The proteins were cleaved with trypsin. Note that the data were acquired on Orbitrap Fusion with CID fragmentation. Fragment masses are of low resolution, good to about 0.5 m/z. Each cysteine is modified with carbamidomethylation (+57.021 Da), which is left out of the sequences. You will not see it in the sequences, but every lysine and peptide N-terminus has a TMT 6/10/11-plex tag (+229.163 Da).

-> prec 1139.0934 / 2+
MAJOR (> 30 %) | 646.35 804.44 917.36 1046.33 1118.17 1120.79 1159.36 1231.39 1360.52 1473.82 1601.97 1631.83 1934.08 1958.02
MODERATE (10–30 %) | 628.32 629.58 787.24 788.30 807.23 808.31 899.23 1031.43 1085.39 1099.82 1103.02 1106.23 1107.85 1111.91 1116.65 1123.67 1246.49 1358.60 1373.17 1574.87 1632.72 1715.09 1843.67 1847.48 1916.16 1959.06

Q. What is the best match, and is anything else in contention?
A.
* LSSEGTLEISNIQIEDSGR, near certain

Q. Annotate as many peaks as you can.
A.
m/z 628.32: b4-H2O
m/z 646.35: b4
m/z 804.44: b6 or y7
m/z 899.23: b7-H2O or y8-H2O
m/z 917.36: y8 or b7
m/z 1031.43: y9
m/z 1046.33: b8
m/z 1118.17: y10
m/z 1159.36: b9
m/z 1231.39: y11
m/z 1246.49: b10
m/z 1360.52: y12
m/z 1473.82: y13 or b12
m/z 1574.87: y14
m/z 1601.97: b13
m/z 1631.83: y15
m/z 1632.72: y15 isotope
m/z 1715.09: b14
m/z 1843.67: b15

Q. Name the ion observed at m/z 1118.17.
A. That peak, m/z 1118.17, is y10: the last 10 residues (SNIQIEDSGR), charge 1+.

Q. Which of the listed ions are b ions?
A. b4, b8, b9, b10, b13, b14 and b15.

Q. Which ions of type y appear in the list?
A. y9, y10, y11, y12, y14 and y15.